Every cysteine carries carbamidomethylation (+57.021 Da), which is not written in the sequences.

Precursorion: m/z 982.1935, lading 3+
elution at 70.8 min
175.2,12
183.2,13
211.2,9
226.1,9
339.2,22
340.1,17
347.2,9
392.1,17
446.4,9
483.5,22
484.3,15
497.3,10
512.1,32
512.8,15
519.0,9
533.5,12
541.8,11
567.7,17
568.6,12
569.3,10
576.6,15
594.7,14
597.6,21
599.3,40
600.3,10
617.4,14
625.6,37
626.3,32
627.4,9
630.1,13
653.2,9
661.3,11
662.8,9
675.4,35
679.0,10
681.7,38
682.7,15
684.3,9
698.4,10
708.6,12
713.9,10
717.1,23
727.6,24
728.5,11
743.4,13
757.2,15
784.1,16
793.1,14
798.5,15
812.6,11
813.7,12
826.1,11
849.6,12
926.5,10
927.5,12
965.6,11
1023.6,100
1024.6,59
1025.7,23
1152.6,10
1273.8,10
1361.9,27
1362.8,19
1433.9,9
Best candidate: GRPSVAPASAAVEGVYAPLQPGAAGAPVLDR, 0.99
PTMs: none | Theoretical neutral mass: 2943.5567 Da | Precursor error: +0.7 ppm | Share of listed intensity explained: 49% | Cleavages seen: 13 of 30 | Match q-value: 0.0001 | From protein: Trypsin-like peptidase domain-containing protein (KEC54_08130, A0AAX3WMR2) | Protein positions: 379-409 | Measured neutral mass: 2943.559 Da | Residues whose order the peaks leave open: G1-V5, A6-A11, V12-E13, P18-L19, G22-A24, G25-A26, P27-D30
Marked peaks: 1023.6 -> y11+, 1024.6 -> y11+ isotope, 599.3 -> y5+, 681.7 -> y14++, 625.6 -> b14++, 675.4 -> b15++, 1361.9 -> y14+, 727.6 -> y7+, 717.1 -> y15++, 483.5 -> b11++, 597.6 -> b13++, 1362.8 -> y14+ isotope, 757.2 -> b16++, 798.5 -> y8+ or y16++, 576.6 -> y12++, 175.2 -> y1+, 965.6 -> b11+, 728.5 -> y7+ isotope, 600.3 -> y5+ isotope, 926.5 -> y10+, 497.3 -> b5+

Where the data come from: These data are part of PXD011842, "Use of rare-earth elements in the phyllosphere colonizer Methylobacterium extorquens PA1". The sample under study is from Methylorubrum extorquens PA1. The protease used was trypsin. For these measurements the instrument was Orbitrap Fusion and fragmentation was done by HCD. The fragment scans are low resolution (about ±0.5 m/z).